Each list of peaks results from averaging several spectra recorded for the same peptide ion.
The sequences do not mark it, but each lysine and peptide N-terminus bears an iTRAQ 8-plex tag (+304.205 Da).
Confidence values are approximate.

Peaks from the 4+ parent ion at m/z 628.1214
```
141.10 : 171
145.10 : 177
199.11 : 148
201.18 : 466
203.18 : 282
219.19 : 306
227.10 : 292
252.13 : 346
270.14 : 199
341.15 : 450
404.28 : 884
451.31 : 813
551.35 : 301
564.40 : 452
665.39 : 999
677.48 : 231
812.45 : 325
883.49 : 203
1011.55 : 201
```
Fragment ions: 199.11 is internal-PE-CO; 227.10 is internal-PE; 252.13 is internal-PAT-H2O; 270.14 is internal-PAT; 341.15 is internal-PEN; 404.28 is b1; 451.31 is y1; 551.35 is b2; 564.40 is y2; 665.39 is b3; 677.48 is y3; 812.45 is b4; 883.49 is b5; 1011.55 is b7
What it could be:
1. VFNFAAGPATLPENVLLK (prob. 0.99)
Modified residues: only the fixed ones | Monoisotopic mass: 2508.4566 Da | Share of listed intensity explained: 81% | Bond coverage: 9 of 17 | Protein: Phosphoserine aminotransferase 1, chloroplastic (PSAT1, Q96255) | Species: Arabidopsis thaliana

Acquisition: The material is from Arabidopsis thaliana. Which fragmentation method? HCD.